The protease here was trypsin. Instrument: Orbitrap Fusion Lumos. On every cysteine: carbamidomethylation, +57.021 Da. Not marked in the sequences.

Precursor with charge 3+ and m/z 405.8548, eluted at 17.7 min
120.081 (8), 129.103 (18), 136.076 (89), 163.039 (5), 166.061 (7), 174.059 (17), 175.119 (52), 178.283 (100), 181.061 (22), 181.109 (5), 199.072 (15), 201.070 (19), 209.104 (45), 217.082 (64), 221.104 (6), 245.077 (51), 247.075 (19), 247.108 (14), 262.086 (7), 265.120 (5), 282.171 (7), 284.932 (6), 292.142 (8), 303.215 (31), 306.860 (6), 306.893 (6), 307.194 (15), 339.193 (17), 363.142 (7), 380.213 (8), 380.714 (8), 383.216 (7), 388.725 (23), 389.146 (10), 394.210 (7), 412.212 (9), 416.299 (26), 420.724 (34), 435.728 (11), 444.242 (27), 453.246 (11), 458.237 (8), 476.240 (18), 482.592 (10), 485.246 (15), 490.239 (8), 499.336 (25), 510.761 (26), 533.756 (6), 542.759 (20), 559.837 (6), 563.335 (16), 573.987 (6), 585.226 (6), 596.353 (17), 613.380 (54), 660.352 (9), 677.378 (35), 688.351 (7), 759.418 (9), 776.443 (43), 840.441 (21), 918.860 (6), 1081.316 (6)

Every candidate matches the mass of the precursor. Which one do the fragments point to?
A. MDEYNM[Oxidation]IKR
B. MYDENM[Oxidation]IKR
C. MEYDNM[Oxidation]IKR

A, sequence MDEYNM[Oxidation]IKR. The counts of b and y ions that match are 12 for A, 8 for B and 8 for C.

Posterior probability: 0.99
Fragment matches: imm. Y 136.076, y5-CH4SO 613.380, y1 175.119, y6-CH4SO 776.443, y5 677.378, y6^2 420.724, y2 303.215, y8-CH4SO^2 510.761, y3 416.299, y4-CH4SO 499.336, y6-CH4SO^2 388.725, y6 840.441, y8^2 542.759, b2 247.075, y7-H2O^2 476.240, y5^2 339.193, y4 563.335, y5-CH4SO^2 307.194, y7^2 485.246, y7-CH4SO^2 453.246, y5-NH3 660.352, y6-NH3^2 412.212, y4^2 282.171, y8-H2O^2 533.756